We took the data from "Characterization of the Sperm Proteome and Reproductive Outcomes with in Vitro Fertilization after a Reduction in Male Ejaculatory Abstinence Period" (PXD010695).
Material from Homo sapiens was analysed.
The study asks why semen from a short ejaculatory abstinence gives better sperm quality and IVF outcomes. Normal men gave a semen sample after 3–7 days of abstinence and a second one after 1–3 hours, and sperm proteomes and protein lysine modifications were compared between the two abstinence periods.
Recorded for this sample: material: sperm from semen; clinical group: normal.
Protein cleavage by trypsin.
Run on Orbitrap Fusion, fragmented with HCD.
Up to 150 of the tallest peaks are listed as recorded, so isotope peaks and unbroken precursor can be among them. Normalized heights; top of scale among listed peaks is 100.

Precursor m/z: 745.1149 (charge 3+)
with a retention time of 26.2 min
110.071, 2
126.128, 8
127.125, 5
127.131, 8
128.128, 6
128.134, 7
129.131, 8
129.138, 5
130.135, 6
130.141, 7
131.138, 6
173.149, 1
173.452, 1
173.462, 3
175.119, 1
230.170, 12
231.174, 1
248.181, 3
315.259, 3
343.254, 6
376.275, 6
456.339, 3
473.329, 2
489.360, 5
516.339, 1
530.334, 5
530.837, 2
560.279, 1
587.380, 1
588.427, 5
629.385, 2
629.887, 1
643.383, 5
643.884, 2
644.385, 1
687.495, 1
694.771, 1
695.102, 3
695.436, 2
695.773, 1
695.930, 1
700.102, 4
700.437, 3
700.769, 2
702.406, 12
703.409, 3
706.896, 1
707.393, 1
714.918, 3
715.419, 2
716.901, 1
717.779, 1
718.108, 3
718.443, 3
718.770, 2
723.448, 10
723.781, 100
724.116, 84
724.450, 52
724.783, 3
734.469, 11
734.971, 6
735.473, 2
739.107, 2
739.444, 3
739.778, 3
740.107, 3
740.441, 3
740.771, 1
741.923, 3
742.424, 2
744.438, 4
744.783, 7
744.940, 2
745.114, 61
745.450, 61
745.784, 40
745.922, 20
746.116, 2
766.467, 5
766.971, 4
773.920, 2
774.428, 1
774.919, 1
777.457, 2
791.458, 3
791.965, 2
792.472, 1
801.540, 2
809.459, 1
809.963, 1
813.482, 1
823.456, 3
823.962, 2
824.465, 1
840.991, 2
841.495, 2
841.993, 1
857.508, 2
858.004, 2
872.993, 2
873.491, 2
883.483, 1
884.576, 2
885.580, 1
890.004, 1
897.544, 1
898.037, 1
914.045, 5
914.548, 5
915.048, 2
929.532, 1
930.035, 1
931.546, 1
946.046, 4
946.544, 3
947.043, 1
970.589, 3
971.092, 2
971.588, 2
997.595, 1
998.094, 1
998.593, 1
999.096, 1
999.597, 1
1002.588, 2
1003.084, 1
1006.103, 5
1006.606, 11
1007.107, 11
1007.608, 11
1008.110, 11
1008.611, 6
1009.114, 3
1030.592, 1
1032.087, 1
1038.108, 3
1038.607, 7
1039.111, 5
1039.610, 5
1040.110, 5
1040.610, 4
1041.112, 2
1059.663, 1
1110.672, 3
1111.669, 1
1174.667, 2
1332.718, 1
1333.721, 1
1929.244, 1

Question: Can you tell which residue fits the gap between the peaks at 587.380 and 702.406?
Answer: It works out to 115.026, which fits aspartate (D) (residue mass 115.027).

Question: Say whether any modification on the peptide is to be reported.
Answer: Yes, it has a TMT 6/10/11-plex tag on the N-terminus, a TMT 6/10/11-plex tag on K5, oxidation on M8 and a TMT 6/10/11-plex tag on K13.

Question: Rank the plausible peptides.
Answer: (tmt)-ILMDK(tmt)PEM(ox)NVVLK(tmt)
Conf.: confident
Could also be: nothing close

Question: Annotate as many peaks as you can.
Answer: y1 (376.275) | y2 (489.360) | y3 (588.427) | y4 (687.495) | y5 (801.540) | y8 (1174.667) | y9++ (766.467) | y12++ (946.046) | b1 (343.254) | b2 (456.339) | b3 (587.380) | b4 (702.406) | b5 (1059.663) | b5++ (530.334) | b7++ (643.383) | b8++ (716.901) | b9++ (773.920) | b10++ (823.456) | b11++ (872.993) | b12++ (929.532) | y6-CH4SO (884.576) | y6-NH3 (931.546) | y8-CH4SO (1110.672) | y9-CH4SO++ (734.469) | y12-CH4SO++ (914.045) | a1 (315.259) | parent-CH4SO+++ (723.781) | parent-H2O+++ (739.107) | parent-NH3+++ (739.444) | parent+++ (745.114) | intact tag (230.170) | reporter ion (126.128) | reporter ion (127.125) | reporter ion (127.131) | reporter ion (128.128) | reporter ion (128.134) | reporter ion (129.131) | reporter ion (129.138) | reporter ion (130.135) | reporter ion (130.141) | reporter ion (131.138) | intact tag 13C (231.174) | b5++ 13C (530.837) | b7++ 13C (643.884) | b7++ 13C2 (644.385) | b4 13C (703.409) | parent-CH4SO+++ 13C (724.116) | parent-CH4SO+++ 13C2 (724.450) | parent-CH4SO+++ 13C3 (724.783) | y9-CH4SO++ 13C (734.971) | y9-CH4SO++ 13C2 (735.473) | parent-NH3+++ 13C (739.778) | parent-NH3+++ 13C2 (740.107) | parent-NH3+++ 13C3 (740.441) | parent+++ 13C (745.450) | parent+++ 13C2 (745.784) | parent+++ 13C3 (746.116) | y9++ 13C (766.971) | b9++ 13C (774.428) | b10++ 13C (823.962) | b10++ 13C2 (824.465) | b11++ 13C (873.491) | y6-CH4SO 13C (885.580) | y12-CH4SO++ 13C (914.548) | y12-CH4SO++ 13C2 (915.048) | b12++ 13C (930.035) | y12++ 13C (946.544) | y12++ 13C2 (947.043) | y8-CH4SO 13C (1111.669)

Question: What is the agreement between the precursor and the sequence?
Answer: Theoretical m/z 745.1137; mass error +1.5 ppm.

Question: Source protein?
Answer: Puromycin-sensitive aminopeptidase (NPEPPS, P55786), residues 559 to 571.

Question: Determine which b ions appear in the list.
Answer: b1, b2, b3, b4, b5, b7, b8, b9, b10, b11 and b12.